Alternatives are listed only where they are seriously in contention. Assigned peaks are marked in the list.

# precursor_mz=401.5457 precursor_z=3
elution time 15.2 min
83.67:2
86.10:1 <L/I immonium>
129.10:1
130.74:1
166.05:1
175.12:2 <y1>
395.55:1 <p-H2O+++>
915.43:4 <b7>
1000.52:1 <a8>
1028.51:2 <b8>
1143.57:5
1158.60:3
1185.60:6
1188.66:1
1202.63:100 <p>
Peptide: RRTEEENLR
Posterior probability: 0.90
Not ruled out: none
Elemental formula: C47H83N19O18
Calculated mass: 1201.6163 Da
Mass error: -0.9 ppm
Bonds covered: 2 of 8
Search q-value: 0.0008
Taxon: Homo sapiens
Measured neutral mass: 1201.615 Da

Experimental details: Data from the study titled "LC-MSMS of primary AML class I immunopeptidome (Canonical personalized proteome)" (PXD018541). Derived from Homo sapiens. Conditions of this sample: material: xenograft tumor from NSG mouse; clinical group: acute myeloid leukemia; extract: MHC class I peptides. Note that the peptides were measured with no protease digestion. For these measurements the instrument was Q Exactive HF.